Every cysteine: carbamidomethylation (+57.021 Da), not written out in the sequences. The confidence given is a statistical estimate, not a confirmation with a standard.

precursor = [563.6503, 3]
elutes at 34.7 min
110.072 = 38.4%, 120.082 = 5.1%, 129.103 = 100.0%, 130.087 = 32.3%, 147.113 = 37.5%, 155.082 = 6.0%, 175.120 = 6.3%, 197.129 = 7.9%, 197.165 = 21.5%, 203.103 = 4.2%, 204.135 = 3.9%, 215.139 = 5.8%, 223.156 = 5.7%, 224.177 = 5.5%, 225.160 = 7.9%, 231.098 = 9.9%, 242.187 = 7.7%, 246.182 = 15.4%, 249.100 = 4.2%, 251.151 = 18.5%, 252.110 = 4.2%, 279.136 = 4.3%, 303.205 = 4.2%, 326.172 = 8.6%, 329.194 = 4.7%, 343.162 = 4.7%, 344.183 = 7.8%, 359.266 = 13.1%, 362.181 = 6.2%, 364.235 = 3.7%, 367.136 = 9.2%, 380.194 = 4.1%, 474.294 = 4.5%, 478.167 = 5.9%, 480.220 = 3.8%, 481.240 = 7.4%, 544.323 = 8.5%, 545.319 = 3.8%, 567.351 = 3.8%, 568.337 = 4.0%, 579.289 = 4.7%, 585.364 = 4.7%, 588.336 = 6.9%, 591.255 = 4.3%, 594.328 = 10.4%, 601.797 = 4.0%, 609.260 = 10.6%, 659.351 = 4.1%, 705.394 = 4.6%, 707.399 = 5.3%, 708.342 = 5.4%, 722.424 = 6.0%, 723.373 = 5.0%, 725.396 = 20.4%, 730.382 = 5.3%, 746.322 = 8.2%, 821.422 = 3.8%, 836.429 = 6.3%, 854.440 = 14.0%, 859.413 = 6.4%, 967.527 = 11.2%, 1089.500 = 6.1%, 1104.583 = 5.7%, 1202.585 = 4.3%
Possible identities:
1. KLTELHLEHNDLVK 99%
Calculated mass: 1687.9257 Da; Explained intensity: 65%; Bond coverage: 10 of 13; Species: Homo sapiens; Neutral mass: 1687.929 Da; Stretches of unproven order: K1-L2, T3-L5
What each peak is: Imm-H 110.072, y1-H2O 129.103, y1-NH3 130.087, y1 147.113, b2-H2O 224.177, b2-NH3 225.160, b2 242.187, y2 246.182, int. LTE-H2O 326.172, int. NDL 343.162, int. LTE 344.183, y3 359.266, int. ELH-H2O 362.181, int. LHL 364.235, int. HND 367.136, int. ELH 380.194, y4 474.294, int. HNDL 480.220, int. TELH 481.240, b5-H2O 567.351, b5-NH3 568.337, b5 585.364, y5 588.336, b6-NH3 705.394, b6 722.424, y6 725.396, y7-H2O 836.429, y7 854.440, y8 967.527, y9 1104.583

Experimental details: The sample was taken from Homo sapiens. The method of fragmentation was HCD.